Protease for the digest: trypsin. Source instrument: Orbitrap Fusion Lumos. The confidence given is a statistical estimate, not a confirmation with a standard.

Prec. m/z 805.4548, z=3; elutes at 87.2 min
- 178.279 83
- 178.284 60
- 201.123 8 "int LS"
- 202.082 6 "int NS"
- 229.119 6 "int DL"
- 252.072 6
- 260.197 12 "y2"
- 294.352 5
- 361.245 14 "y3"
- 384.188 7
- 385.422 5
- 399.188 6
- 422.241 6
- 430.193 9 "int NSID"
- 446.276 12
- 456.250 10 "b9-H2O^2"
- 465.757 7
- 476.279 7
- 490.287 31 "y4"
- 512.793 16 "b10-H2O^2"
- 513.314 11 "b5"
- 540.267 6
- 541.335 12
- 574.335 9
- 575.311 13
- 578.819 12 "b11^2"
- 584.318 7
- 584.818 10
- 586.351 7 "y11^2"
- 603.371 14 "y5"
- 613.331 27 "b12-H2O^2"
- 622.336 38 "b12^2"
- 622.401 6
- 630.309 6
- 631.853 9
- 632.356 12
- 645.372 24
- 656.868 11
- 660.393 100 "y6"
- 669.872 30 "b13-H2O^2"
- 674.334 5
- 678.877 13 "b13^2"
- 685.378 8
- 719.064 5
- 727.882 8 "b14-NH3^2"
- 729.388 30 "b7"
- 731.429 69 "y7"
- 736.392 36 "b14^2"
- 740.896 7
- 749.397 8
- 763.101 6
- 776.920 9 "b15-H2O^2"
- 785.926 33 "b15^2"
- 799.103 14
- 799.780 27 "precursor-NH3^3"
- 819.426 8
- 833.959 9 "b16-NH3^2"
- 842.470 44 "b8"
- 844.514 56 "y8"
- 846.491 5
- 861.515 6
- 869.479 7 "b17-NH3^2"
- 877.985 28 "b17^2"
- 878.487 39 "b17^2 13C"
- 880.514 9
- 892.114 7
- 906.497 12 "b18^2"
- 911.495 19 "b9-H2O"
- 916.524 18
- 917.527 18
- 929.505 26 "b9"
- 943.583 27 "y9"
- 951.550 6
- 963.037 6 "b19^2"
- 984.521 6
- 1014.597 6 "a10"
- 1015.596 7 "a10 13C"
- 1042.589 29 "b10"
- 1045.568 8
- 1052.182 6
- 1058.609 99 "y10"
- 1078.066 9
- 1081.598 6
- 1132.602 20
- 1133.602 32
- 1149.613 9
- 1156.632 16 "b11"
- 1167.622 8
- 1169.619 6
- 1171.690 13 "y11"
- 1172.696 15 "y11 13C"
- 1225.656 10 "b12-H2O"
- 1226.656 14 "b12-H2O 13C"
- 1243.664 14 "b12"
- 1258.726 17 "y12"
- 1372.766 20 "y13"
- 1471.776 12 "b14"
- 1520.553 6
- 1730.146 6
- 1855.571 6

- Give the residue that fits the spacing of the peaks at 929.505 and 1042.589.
  A gap of 113.084 fits leucine or isoleucine (L/I), residue mass 113.084.

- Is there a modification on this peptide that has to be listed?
  None.

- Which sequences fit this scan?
  - RVSGITDLSLNSIDVLAGIETLK, 99%

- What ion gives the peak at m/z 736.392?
  The peak at m/z 736.392 comes from b14^2, that is, the first 14 residues (RVSGITDLSLNSID), charge 2+.

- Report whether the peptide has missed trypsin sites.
  Count: 1. Location: after R1.

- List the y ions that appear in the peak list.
  y2, y3, y4, y5, y6, y7, y8, y9, y10, y11, y12 and y13.

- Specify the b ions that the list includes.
  b5, b7, b8, b9, b10, b11, b12, b13, b14, b15, b17, b18 and b19.